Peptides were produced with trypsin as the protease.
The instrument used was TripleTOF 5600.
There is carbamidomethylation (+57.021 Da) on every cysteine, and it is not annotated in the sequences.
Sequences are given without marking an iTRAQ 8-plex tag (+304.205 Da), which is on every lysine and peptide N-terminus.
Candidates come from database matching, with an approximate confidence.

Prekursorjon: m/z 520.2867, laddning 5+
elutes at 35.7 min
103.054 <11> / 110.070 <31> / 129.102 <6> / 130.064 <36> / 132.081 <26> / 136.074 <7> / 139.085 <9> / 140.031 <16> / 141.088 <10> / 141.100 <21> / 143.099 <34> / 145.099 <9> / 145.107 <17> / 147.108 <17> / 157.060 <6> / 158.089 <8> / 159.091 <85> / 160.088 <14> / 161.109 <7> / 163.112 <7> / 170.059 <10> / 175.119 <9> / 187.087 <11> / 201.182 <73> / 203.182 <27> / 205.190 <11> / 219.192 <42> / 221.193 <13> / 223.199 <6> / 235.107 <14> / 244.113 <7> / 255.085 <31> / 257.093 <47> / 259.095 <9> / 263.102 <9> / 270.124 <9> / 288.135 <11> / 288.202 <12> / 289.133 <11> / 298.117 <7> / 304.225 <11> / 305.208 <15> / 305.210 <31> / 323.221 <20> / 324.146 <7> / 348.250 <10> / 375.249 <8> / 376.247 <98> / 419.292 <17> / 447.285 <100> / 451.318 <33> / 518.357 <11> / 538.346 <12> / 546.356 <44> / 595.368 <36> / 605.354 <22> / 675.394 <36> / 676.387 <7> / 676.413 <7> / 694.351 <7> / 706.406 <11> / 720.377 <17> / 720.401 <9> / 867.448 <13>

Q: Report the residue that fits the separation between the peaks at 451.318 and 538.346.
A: Delta = 87.028; match: serine (S) (residue mass 87.032).

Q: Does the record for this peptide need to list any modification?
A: No, there is none to report.

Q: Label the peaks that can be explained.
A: 451.318 -> y1 +K, 538.346 -> y2 +S, 595.368 -> y3 +G, 376.247 -> b1 +A, 447.285 -> b2 +A, 546.356 -> b3 +V, 675.394 -> b4 +E, 706.406 -> y4-NH3, 348.250 -> a1, 419.292 -> a2, 518.357 -> a3, 605.354 -> internal DGK, 720.377 -> internal DGKD, 159.091 -> immonium W, 305.210 -> whole tag

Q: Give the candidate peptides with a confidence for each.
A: AAVEWFDGKDFQGSK - very high, 99%